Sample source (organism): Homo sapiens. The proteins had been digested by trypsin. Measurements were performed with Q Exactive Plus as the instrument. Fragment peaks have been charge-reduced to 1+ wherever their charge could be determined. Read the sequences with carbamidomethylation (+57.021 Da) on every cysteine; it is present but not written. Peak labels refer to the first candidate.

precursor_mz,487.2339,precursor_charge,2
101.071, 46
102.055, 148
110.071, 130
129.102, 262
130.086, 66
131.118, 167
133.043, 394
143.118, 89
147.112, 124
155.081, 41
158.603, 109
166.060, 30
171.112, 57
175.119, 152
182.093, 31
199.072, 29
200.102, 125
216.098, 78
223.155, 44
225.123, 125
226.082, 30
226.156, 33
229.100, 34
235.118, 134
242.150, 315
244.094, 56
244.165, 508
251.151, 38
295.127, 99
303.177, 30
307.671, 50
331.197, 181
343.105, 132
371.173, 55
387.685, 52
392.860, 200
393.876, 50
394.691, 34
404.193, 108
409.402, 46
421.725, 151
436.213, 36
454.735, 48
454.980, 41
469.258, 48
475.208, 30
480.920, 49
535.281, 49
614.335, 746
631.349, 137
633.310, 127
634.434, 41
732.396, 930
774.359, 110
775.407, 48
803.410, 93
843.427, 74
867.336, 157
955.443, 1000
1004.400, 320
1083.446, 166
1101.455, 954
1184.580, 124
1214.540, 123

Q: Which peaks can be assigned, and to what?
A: 147.112 y_1 +K | 244.165 y_2 +P | 404.193 y_3 +C | 614.335 y_5 +PL | 307.671 y_5^2 | 774.359 y_6 +C | 387.685 y_6^2 | 200.102 b_2 +QA | 129.102 y_1-18 | 130.086 y_1-17 | 226.156 y_2-18 | 182.093 b_2-18 | 343.105 b_3-17 | 101.071 a_1 | 371.173 CPL internal | 133.043 Imm-C(cam)

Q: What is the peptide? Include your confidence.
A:
1) QACPLCPK (98%)

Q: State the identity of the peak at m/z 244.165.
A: Identity of m/z 244.165: y_2 - the last 2 residues (PK), charge 1+.

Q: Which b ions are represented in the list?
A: b2.